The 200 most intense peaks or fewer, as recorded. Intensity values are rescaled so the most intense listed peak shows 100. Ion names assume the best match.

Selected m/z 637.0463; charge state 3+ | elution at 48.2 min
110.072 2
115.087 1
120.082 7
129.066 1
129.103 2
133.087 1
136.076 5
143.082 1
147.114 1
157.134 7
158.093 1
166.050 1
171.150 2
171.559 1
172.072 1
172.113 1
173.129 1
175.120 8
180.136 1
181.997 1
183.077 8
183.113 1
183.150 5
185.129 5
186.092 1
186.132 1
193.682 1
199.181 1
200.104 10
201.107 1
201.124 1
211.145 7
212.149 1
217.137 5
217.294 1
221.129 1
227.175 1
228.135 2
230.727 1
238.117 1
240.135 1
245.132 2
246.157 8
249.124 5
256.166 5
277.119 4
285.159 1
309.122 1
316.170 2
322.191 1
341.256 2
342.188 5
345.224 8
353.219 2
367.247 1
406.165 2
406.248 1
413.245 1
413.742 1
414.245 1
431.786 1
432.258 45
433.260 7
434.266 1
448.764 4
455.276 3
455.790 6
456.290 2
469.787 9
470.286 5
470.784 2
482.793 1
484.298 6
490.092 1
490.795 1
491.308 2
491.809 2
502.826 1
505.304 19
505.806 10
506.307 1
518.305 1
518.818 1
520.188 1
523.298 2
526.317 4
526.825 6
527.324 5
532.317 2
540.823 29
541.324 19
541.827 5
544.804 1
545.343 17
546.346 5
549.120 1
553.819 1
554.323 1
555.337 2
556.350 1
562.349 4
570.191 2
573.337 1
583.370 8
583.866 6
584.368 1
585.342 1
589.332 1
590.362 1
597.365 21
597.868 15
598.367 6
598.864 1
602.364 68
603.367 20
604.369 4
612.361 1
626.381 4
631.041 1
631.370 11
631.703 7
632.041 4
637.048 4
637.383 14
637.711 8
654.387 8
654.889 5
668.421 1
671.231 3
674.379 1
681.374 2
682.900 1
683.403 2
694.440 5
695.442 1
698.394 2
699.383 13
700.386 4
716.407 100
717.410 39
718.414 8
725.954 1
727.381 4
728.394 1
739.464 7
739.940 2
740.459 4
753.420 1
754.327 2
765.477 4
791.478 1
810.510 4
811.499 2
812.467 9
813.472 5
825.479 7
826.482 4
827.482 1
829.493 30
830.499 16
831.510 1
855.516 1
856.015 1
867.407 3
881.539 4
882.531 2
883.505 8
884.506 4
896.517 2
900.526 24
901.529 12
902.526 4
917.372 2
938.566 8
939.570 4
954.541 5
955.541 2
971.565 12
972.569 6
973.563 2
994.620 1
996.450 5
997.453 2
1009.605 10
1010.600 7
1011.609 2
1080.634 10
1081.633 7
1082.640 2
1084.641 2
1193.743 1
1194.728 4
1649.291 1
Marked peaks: y1 at 175.12; y2 at 246.16; y3 at 345.22; y4 at 432.26; y5 at 545.34; y6 at 602.36; y7 at 716.41; y8 at 829.49; y9 at 900.53; y10 at 971.57; y11 at 1084.64; y16(2+) at 855.52; b2 at 200.10; b4 at 484.30; b6 at 694.44; b7 at 825.48; b7(2+) at 413.25; b8 at 938.57; b8(2+) at 469.79; b9 at 1009.61; b9(2+) at 505.30; b10 at 1080.63; b10(2+) at 540.82; b11(2+) at 597.37; b12(2+) at 654.39; b13(2+) at 682.90; y1-17 at 158.09; y4-18 at 414.25; y6-17 at 585.34; y7-18 at 698.39; y7-17 at 699.38; y8-17 at 812.47; y8-18(2+) at 406.25; y9-17 at 883.51; y10-17 at 954.54; b2-17 at 183.08; b13-17(2+) at 674.38; p-18(3+) at 631.04; p-17(3+) at 631.37; p(3+) at 637.05; internal-AA-28 at 115.09; internal-AA at 143.08; internal-LA-28 at 157.13; internal-NG at 172.07; internal-LS-28 at 173.13; internal-LS-18 at 183.11; internal-PL-28 at 183.15; internal-LA at 185.13; internal-LS at 201.12; internal-PL at 211.15; internal-LM-28 at 217.14; internal-LN at 228.14; internal-LM at 245.13; internal-LAA at 256.17; internal-LNG at 285.16; internal-MLA at 316.17; internal-PLM at 342.19; internal-RPL at 367.25; internal-LA 13C at 186.13; b2 13C at 201.11; internal-PL 13C at 212.15; y4 13C at 433.26; y4 13C2 at 434.27; b8(2+) 13C at 470.29; b8(2+) 13C2 at 470.78; b9(2+) 13C at 505.81; b9(2+) 13C2 at 506.31; b10(2+) 13C at 541.32; b10(2+) 13C2 at 541.83; y5 13C at 546.35; b11(2+) 13C at 597.87; b11(2+) 13C2 at 598.37; b11(2+) 13C3 at 598.86; y6 13C at 603.37; y6 13C2 at 604.37; p-17(3+) 13C at 631.70; p-17(3+) 13C2 at 632.04; b12(2+) 13C at 654.89; b13(2+) 13C at 683.40; b6 13C at 695.44; y7-17 13C at 700.39; y7 13C at 717.41; y7 13C2 at 718.41; y8-17 13C at 813.47; b7 13C at 826.48; b7 13C2 at 827.48; y8 13C at 830.50; y8 13C2 at 831.51; y16(2+) 13C at 856.02; y9-17 13C at 884.51; y9 13C at 901.53; y9 13C2 at 902.53; b8 13C at 939.57; y10-17 13C at 955.54; y10 13C at 972.57; b10 13C at 1081.63; b10 13C2 at 1082.64
Top candidate: AQKRPLMLAALNGLSVAR 99%
Chemical formula: C83H149N27O22S
Matched intensity: 78%
Bond coverage: 14 of 17
From protein: Tyrosine-protein phosphatase non-receptor type 14 (PTPN14, Q15678)
Order not fixed by the main ion series: A1-Q2, K3-R4, P5-L6

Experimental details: Sample origin: Homo sapiens. The spectra were recorded with HCD fragmentation.